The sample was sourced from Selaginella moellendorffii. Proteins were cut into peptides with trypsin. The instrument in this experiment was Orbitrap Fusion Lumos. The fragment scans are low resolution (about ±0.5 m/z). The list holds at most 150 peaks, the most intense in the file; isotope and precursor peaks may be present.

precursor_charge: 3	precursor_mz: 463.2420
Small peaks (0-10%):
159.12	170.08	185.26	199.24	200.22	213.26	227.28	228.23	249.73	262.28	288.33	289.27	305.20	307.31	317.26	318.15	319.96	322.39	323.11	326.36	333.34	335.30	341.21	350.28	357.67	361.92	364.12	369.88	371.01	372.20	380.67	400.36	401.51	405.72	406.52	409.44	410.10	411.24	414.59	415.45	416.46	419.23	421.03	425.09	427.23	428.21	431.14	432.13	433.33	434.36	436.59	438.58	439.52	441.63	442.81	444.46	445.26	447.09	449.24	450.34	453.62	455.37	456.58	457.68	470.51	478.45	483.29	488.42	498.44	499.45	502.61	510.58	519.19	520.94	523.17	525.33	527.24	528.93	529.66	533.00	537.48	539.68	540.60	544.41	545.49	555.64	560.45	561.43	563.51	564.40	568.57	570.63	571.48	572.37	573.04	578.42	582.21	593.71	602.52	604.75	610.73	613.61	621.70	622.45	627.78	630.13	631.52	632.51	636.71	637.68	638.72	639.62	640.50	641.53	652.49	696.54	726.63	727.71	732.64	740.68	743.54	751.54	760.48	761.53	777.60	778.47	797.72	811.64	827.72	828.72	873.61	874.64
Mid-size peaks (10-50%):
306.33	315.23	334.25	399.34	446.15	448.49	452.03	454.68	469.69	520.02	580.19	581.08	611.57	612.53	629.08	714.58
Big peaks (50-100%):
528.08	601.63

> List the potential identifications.
WFVQSEIVHSR [confident, 99%]

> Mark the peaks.
m/z 262.28: y2
m/z 306.33: y5++ or a2
m/z 334.25: b2
m/z 399.34: y3
m/z 400.36: y3 M+1
m/z 414.59: y7++
m/z 433.33: b3
m/z 434.36: b3 M+1
m/z 446.15: b7++
m/z 457.68: p-H2O+++
m/z 478.45: y8++
m/z 498.44: y4
m/z 499.45: y4 M+1
m/z 528.08: y9++
m/z 601.63: y10++
m/z 611.57: y5
m/z 612.53: y5 M+1

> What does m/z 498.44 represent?
The m/z 498.44 peak is y4, meaning the last 4 residues (VHSR), charge 1+.

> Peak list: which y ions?
y2, y3, y4, y5, y7, y8, y9 and y10.